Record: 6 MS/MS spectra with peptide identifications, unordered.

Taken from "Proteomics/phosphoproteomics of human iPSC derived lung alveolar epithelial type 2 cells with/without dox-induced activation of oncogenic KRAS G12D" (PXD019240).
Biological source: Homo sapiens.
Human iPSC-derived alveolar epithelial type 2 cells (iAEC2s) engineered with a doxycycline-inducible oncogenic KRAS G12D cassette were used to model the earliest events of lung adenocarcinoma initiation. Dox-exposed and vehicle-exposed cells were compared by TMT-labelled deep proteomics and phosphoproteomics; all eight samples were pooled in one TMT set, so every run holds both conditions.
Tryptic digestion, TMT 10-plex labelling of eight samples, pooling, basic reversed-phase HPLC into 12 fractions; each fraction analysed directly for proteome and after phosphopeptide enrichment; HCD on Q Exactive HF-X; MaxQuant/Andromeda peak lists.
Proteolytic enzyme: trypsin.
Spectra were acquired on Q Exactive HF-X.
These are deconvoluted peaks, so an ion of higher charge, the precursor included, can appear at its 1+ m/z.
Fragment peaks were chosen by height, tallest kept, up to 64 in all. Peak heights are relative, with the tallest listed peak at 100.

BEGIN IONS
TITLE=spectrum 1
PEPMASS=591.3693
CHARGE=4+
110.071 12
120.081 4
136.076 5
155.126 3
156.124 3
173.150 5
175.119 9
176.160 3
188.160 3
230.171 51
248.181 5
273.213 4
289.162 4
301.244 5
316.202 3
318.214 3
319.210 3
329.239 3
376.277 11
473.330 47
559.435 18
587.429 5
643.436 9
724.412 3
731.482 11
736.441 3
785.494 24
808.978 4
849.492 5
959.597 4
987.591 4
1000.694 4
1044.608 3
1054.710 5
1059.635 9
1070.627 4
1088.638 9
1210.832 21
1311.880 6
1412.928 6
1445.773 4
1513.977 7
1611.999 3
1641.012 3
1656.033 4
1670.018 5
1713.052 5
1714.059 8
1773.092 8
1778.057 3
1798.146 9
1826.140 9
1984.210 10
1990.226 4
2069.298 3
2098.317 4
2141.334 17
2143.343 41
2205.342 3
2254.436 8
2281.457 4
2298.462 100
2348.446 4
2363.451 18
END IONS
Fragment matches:
ion	m/z
y1	376.277
y2	473.330
y4	643.436
y5	1000.694
y7	1210.832
y8	1311.880
y9	1412.928
y10	1513.977
b1	587.429
b3	849.492
b3-64	785.494
b5-64	987.591
b6-64	1088.638
b9-64	1656.033
b10-64	1713.052
b11-64	1826.140
a1	559.435
intact tag	230.171
b10-64 13C	1714.059
Interpretation: [+229.1629]-K[+229.1629]M[+15.9949]DTTTPLK[+229.1629]GIPK[+229.1629]
Confidence: 99%
Modifications: a TMT 6/10/11-plex tag on the N-terminus, a TMT 6/10/11-plex tag on K1, oxidation on M2, a TMT 6/10/11-plex tag on K9 and a TMT 6/10/11-plex tag on K13; Error: +0.2 ppm; Matched intensity: 41%

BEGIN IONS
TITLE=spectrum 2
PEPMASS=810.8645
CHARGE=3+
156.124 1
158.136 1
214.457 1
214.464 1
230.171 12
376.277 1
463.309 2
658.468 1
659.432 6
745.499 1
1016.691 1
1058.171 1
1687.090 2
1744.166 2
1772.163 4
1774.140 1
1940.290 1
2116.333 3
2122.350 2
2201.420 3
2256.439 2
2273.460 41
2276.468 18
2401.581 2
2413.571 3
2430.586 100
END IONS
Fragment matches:
ion	m/z
y1	376.277
y2	463.309
y4	659.432
y5	1016.691
b2	658.468
b3	745.499
b8	1772.163
a8	1744.166
prec	2430.586
intact tag	230.171
Interpretation: [+229.1629]-AK[+229.1629]SPSQK[+229.1629]K[+229.1629]PVSK[+229.1629]
Confidence: 90%
Modifications: a TMT 6/10/11-plex tag on the N-terminus, a TMT 6/10/11-plex tag on K2, a TMT 6/10/11-plex tag on K7, a TMT 6/10/11-plex tag on K8 and a TMT 6/10/11-plex tag on K12; Error: +0.4 ppm; Matched intensity: 61%

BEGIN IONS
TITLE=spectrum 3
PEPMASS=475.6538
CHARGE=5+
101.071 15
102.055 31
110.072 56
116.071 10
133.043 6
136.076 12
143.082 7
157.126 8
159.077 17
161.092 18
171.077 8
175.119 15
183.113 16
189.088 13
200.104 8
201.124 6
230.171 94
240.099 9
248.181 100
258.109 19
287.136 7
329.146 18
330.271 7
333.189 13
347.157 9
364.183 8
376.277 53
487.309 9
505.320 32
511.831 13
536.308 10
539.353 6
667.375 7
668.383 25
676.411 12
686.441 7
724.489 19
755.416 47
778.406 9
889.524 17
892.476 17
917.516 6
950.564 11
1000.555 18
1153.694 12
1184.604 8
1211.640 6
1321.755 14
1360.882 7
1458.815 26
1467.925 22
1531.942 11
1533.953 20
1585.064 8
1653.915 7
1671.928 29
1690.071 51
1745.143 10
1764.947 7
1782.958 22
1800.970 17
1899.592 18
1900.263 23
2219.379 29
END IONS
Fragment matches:
ion	m/z
y1	376.277
y2	505.320
y3	668.383
y4	755.416
y5	892.476
y2-18	487.309
y8-18	1211.640
int SAQ	287.136
immonium Q	101.071
immonium E	102.055
immonium H	110.072
immonium Y	136.076
intact tag	230.171
Interpretation: [+229.1629]-TSSAQVEGGVHSLHSYEK[+229.1629]
Confidence: 90%
Modifications: a TMT 6/10/11-plex tag on the N-terminus and a TMT 6/10/11-plex tag on K18; Error: -0.2 ppm; Matched intensity: 34%

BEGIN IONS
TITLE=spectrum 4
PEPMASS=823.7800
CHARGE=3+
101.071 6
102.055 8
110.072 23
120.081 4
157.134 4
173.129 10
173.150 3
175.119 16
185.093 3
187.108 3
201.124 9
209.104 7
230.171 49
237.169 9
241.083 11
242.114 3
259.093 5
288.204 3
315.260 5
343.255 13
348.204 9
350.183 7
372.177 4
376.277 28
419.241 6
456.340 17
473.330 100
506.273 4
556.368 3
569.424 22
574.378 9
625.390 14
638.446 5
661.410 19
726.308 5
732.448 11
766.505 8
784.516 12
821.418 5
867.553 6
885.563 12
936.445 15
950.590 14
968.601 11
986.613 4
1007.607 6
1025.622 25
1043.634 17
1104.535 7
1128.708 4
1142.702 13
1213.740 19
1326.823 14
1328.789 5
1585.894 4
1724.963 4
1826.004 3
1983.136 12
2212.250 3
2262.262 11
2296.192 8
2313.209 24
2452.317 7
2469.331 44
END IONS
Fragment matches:
ion	m/z
y1	175.119
y2	288.204
y7	1128.708
y9	1328.789
y11	1585.894
y14	1983.136
b2	259.093
b3	372.177
y12-17	1724.963
b2-18	241.083
a1	102.055
prec	2469.331
immonium Q	101.071
intact tag	230.171
Interpretation: [+42.0106]-SELDQLRQEAEQLK[+229.1629]NQIR
Confidence: 90%
Modifications: acetylation on the N-terminus and a TMT 6/10/11-plex tag on K14; Error: -0.2 ppm; Matched intensity: 22%

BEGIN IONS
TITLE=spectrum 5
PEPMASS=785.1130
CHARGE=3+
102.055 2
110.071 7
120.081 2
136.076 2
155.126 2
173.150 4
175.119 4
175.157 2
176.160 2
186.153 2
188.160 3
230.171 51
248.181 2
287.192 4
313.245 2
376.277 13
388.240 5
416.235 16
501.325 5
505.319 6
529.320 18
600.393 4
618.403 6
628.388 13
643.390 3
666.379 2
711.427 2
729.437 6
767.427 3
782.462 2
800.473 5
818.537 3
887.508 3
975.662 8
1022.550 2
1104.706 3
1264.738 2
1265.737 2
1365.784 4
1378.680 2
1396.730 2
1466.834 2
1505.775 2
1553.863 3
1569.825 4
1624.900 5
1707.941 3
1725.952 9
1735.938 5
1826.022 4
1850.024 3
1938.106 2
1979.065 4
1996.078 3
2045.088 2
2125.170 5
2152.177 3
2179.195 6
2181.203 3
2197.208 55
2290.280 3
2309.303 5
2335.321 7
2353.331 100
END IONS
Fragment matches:
ion	m/z
y1	376.277
y2	505.319
y3	618.403
y4	975.662
y5	1104.706
y6	1264.738
y7	1365.784
y8	1466.834
y9	1553.863
y10	1624.900
y11	1725.952
y13	1938.106
b1	287.192
b2	416.235
b3	529.320
b4	628.388
b5	729.437
b6	800.473
b7	887.508
b11	1378.680
b12	1735.938
y3-18	600.393
y11-18	1707.941
b5-18	711.427
b6-18	782.462
a2	388.240
a3	501.325
prec	2353.331
immonium E	102.055
intact tag	230.171
y6 13C	1265.737
Interpretation: [+229.1629]-GELVTASTTC[+57.0215]EK[+229.1629]LEK[+229.1629]
Confidence: 99%
Modifications: a TMT 6/10/11-plex tag on the N-terminus, carbamidomethylation on C10, a TMT 6/10/11-plex tag on K12 and a TMT 6/10/11-plex tag on K15; Error: -0.3 ppm; Matched intensity: 66%

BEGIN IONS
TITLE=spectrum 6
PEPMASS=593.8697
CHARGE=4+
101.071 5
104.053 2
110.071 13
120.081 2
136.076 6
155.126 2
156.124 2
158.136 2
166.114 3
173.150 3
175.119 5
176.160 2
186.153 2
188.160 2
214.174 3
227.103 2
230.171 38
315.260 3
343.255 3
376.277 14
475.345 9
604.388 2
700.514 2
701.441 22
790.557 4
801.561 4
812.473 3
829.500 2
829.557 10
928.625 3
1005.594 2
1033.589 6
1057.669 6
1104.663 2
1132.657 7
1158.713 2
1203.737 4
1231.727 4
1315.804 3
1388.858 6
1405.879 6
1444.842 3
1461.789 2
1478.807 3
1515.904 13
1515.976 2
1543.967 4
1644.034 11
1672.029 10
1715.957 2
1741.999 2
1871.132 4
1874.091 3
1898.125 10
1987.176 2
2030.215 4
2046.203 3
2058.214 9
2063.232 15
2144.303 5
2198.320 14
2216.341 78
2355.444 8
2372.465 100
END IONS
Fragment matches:
ion	m/z
y1	376.277
y2	475.345
y3	604.388
y4	701.441
y5	829.500
y7	1315.804
y8	1444.842
y11	2030.215
b1	343.255
b2	700.514
b3	829.557
b4	928.625
b5	1057.669
b7	1543.967
b8	1672.029
b10	1898.125
y5-17	812.473
a1	315.260
a3	801.561
a7	1515.976
a8	1644.034
prec	2372.465
immonium Q	101.071
intact tag	230.171
Interpretation: [+229.1629]-IK[+229.1629]EVEEK[+229.1629]QPEVK[+229.1629]
Confidence: 99%
Modifications: a TMT 6/10/11-plex tag on the N-terminus, a TMT 6/10/11-plex tag on K2, a TMT 6/10/11-plex tag on K7 and a TMT 6/10/11-plex tag on K12; Error: -0.0 ppm; Matched intensity: 52%